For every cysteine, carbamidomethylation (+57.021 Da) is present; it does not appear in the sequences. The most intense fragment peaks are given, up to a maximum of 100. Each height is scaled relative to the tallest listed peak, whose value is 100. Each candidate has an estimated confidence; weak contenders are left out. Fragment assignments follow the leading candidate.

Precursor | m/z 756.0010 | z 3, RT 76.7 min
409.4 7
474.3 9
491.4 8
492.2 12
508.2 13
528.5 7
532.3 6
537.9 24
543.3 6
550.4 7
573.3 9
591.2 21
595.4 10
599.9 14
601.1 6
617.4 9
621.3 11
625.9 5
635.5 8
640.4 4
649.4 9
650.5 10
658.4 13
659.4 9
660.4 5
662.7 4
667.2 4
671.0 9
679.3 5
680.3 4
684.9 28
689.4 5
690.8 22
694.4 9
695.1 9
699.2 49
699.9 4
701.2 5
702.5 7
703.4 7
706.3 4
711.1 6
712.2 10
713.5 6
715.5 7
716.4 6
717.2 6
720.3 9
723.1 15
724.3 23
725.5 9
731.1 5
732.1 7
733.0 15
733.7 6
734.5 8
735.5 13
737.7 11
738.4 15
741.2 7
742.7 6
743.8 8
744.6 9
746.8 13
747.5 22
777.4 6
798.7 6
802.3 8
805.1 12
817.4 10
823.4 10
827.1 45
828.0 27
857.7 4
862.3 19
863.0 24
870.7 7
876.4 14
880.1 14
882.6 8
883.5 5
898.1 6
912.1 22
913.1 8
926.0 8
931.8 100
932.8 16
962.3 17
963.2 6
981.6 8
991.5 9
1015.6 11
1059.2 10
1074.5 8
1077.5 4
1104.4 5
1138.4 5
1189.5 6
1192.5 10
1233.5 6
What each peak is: y4+ at 508.2; y9++ at 537.9; b5+ at 543.3; y10++ at 595.4; y5+ at 621.3; b6+ at 658.4; y6-NH3+ at 703.4; y6+ at 720.3; y12++ at 733.0; b8+ at 802.3; y14++ at 805.1; y7+ at 817.4; b15++ at 823.4; y15++ at 862.3; b16++ at 880.1; y16++ at 898.1; y17++ at 962.3; b18++ at 1015.6; b19++ at 1059.2; y9+ at 1074.5; b10+ at 1077.5; y10+ at 1189.5; b11+ at 1192.5
Leading candidate: SQQQADGSFQDPCPVLDRSM
Conf.: firm
PTMs: only the fixed ones; Precursor mass error: +0.9 ppm; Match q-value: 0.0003; Protein: Complement C4-A (C4A, P0C0L4); Location: 1109-1128; Taxon: Homo sapiens; Order taken from the database: S1-Q3, G7-S8, F9-Q10, P12-C13, D17-R18

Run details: Taxon: Homo sapiens. Proteolysis: chymotrypsin. Fragmentation technique: CID. Low-resolution MS/MS; allow 0.5 m/z on fragment masses.